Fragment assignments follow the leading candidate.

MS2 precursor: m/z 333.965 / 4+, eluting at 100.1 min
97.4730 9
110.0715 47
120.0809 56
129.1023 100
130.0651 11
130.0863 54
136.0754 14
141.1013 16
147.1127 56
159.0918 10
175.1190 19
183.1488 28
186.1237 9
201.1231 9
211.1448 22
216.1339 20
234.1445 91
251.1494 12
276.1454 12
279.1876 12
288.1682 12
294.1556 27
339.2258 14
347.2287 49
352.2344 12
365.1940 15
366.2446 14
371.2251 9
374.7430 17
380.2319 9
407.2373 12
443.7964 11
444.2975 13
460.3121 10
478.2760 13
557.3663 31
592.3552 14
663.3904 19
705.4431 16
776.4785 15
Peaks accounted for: 129.1023 -> y(1)-H2O, 234.1445 -> y(2), 147.1127 -> y(1), 130.0863 -> y(1)-NH3, 347.2287 -> y(3), 110.0715 -> imm. H, 557.3663 -> y(5), 183.1488 -> internal LP-CO, 294.1556 -> internal GVH, 211.1448 -> internal LP, 216.1339 -> y(2)-H2O, 663.3904 -> b(6), 776.4785 -> b(7), 365.1940 -> b(4), 478.2760 -> b(5), 279.1876 -> y(5)++, 407.2373 -> internal GVHI, 251.1494 -> internal HI, 460.3121 -> y(4), 380.2319 -> b(7)-NH3++, 201.1231 -> internal LS
First choice: AGVHIK(cam)LPLLSK (medium); (cam)-AGVHIKLPLLSK (very low)
Too few site-determining ions to place the modification firmly.
Taxon: Mus musculus

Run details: Sampled organism(s): Mus musculus. Experimental condition: genotype: wild type. The digestion used trypsin. Instrument used: Q Exactive Plus. Fragmentation used: HCD.